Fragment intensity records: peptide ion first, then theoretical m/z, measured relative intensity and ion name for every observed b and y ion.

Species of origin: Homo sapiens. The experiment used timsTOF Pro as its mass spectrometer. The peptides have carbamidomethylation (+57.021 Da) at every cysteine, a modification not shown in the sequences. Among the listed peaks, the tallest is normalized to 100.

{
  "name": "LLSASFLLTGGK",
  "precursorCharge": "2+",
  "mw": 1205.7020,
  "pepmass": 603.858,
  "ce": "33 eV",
  "peak_mz": [362.203,735.440,893.509,475.287,314.207,980.541,1093.625,822.472,588.372],
  "rel": [100,60,55,54,45,41,32,29,16],
  "ann": ["y(4)","y(7)","y(9)","y(5)","b(3)","y(10)","y(11)","y(8)","y(6)"]
}

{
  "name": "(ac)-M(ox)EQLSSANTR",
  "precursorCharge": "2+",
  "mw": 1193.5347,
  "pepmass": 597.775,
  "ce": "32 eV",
  "peak_mz": [635.311,1005.496,447.154,390.210,461.247,560.238,548.279,748.395,876.453],
  "rel": [100,86,83,77,62,47,45,37,6],
  "ann": ["y(6)","y(9)","b(3)","y(3)","y(4)","b(4)","y(5)","y(7)","y(8)"]
}

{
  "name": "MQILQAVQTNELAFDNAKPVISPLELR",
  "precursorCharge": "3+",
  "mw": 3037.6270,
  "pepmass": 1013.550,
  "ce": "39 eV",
  "peak_mz": [1013.545,260.106,1013.552,668.901,1333.729,956.531,373.190,1390.271,1213.158,1177.639,912.497,1023.620,714.414,486.274,1277.187,685.370,784.439,1128.105],
  "rel": [100,56,34,33,33,32,30,30,24,22,21,21,20,18,17,15,14,14],
  "ann": ["b(9)","b(2)","y(18)(2+)","y(12)(2+)","y(24)(2+)","y(17)(2+)","b(3)","y(25)(2+)","y(22)(2+)","y(21)(2+)","b(8)","y(9)","y(6)","b(4)","y(23)(2+)","b(6)","b(7)","y(20)(2+)"]
}